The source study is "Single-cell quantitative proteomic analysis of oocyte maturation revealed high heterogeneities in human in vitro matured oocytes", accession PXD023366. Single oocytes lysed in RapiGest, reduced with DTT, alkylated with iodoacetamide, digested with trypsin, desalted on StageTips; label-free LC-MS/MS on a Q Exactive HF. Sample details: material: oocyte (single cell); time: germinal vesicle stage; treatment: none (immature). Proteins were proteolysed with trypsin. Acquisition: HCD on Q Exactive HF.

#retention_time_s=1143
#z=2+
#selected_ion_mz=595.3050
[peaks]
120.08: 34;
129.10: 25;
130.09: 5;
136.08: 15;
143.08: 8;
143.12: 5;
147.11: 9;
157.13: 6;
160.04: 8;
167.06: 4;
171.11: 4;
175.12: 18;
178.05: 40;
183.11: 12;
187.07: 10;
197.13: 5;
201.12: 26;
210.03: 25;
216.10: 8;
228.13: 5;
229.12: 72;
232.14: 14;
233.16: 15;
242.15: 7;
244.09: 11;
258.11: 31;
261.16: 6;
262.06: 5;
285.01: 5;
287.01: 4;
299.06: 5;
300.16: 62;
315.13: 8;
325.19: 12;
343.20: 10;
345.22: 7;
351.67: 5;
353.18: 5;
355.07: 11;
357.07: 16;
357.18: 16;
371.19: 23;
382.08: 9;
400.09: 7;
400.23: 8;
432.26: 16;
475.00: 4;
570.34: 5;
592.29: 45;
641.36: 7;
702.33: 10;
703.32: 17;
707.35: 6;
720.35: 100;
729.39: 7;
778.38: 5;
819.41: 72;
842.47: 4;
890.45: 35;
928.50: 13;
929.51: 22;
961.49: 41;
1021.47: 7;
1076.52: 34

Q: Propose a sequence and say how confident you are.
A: IDAAVQC(cam)SLGR [99%]

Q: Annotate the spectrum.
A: y1 at 175.12 | y2 at 232.14 | y3 at 345.22 | y4 at 432.26 | y5 at 592.29 | y6 at 720.35 | y7 at 819.41 | y8 at 890.45 | y9 at 961.49 | y10 at 1076.52 | b2 at 229.12 | b3 at 300.16 | b4 at 371.19 | y6-18 at 702.33 | y6-17 at 703.32 | y6-18^2 at 351.67 | b4-18 at 353.18 | a2 at 201.12 | a4 at 343.20 | int(AA) at 143.08 | int(AV-28) at 143.12 | int(AV) at 171.11 | int(DA) at 187.07 | int(VQ) at 228.13 | int(AAV) at 242.15 | int(DAA) at 258.11 | int(DAAV) at 357.18

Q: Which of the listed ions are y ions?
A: y1, y2, y3, y4, y5, y6, y7, y8, y9 and y10.

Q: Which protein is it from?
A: Zygote arrest protein 1 (ZAR1, Q86SH2), residues 114 to 124.

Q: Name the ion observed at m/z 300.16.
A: m/z 300.16, ion b3, the first 3 residues (IDA), charge 1+.

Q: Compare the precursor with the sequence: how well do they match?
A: The calculated m/z equals 595.3033; accordingly, the error equals +2.8 ppm.